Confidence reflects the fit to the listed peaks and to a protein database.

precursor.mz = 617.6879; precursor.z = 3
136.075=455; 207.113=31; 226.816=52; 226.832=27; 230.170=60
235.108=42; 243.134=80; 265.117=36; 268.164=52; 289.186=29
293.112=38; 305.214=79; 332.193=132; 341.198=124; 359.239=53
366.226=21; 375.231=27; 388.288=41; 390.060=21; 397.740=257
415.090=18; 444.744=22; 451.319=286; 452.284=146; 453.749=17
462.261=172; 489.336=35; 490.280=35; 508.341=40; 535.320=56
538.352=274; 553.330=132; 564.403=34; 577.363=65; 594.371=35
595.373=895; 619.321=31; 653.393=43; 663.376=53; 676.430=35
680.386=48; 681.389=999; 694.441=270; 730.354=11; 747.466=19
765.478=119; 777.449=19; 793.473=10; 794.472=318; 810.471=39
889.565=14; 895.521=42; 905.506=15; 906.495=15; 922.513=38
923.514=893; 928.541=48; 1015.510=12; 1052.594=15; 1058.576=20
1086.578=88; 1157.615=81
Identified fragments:
681.389	b3
595.373	y3
923.514	b5
136.075	immonium Y
794.472	b4
451.319	y1
538.352	y2
694.441	y4
452.284	b1
553.330	b2
765.478	y5
1086.578	b6
1157.615	b7
243.134	internal IE
305.214	tag ion
577.363	y3-H2O
535.320	b2-H2O
663.376	b3-H2O
928.541	y6
653.393	a3
235.108	internal YA
895.521	a5
293.112	internal EY
265.117	internal EY-CO
676.430	y4-H2O
207.113	internal YA-CO
289.186	y3-H2O²⁺
747.466	y5-H2O
777.449	b4-NH3
906.495	b5-NH3
905.506	b5-H2O
Call: (+304.21)-FTQIEYAVGSK(+304.21) (prob. 99%)
Modified residues: a TMTpro tag on the N-terminus and a TMTpro tag on K11; Monoisotopic mass: 1850.0435 Da; Precursor error: -0.9 ppm; Explained intensity: 79%; Taxon: Bdellovibrio bacteriovorus; Measured neutral mass: 1850.042 Da

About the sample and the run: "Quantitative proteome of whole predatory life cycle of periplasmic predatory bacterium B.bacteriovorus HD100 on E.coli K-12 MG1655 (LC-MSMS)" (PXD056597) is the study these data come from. Species sampled: Bdellovibrio bacteriovorus HD100. Sample details: strain: HD100 and K-12 MG1655; material: cell pellet; genotype: wild type; medium: Ca/HEPES buffer. The digesting enzyme was trypsin. The mass spectrometer was Orbitrap Fusion Lumos.